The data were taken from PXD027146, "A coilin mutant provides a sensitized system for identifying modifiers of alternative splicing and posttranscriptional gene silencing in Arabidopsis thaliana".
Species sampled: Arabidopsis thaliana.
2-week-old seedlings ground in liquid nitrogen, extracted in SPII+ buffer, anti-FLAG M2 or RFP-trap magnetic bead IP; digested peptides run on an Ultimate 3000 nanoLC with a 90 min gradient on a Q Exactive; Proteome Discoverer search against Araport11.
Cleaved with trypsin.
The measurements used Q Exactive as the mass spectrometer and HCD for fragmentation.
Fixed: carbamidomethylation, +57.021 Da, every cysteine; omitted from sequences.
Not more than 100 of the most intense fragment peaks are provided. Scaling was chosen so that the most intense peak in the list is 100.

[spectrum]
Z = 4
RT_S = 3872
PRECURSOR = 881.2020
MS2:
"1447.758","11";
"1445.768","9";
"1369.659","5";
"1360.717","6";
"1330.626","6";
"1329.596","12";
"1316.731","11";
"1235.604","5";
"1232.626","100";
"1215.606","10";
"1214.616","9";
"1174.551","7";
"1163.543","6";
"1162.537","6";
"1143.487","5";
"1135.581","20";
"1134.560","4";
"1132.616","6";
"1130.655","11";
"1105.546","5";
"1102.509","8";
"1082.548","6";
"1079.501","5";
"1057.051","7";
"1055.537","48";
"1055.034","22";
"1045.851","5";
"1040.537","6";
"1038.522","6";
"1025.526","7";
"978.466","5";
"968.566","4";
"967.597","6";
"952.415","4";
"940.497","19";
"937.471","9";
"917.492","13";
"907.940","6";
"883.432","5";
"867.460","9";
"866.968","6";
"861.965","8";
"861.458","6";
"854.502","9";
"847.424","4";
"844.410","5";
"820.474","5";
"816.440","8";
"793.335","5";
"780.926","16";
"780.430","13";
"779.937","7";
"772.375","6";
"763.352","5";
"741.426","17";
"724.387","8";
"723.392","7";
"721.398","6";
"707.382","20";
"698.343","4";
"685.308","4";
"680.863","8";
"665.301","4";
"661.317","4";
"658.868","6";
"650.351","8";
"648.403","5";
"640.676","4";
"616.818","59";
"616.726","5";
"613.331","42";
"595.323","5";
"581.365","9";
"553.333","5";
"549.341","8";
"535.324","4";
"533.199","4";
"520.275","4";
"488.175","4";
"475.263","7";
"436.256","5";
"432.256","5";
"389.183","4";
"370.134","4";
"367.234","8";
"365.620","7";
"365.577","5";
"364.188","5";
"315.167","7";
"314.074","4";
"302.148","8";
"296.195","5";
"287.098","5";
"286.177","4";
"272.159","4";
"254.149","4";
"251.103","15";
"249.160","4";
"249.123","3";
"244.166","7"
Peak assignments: 1232.626 -> y11+, 616.818 -> y11++, 1135.581 -> y10+, 940.497 -> y17++, 780.926 -> y14++, 251.103 -> b2+, 1329.596 -> b12+, 1447.758 -> y13+, 1215.606 -> y11-NH3+, 937.471 -> y8+, 1214.616 -> y11-H2O+, 816.440 -> y15++, 680.863 -> y12++, 724.387 -> y13++, 475.263 -> y4+, 866.968 -> y16++, 772.375 -> b14++, 721.398 -> y6+, 1360.717 -> y12+, 1038.522 -> y9+, 763.352 -> b14-H2O++, 364.188 -> b3+, 254.149 -> ITG-H2O internal, 685.308 -> b6+, 286.177 -> TAL internal, 272.159 -> ITG internal, 665.301 -> b12++, 661.317 -> PTSEFV internal
Match: SYITGYQASKDDITVFTALSKPPTSEFVNVSR
Confidence: 0.99
PTMs: none
Elemental formula: C158H245N39O52
Precursor error: +1.8 ppm
Bonds covered: 17 of 31
Measured neutral mass: 3520.779 Da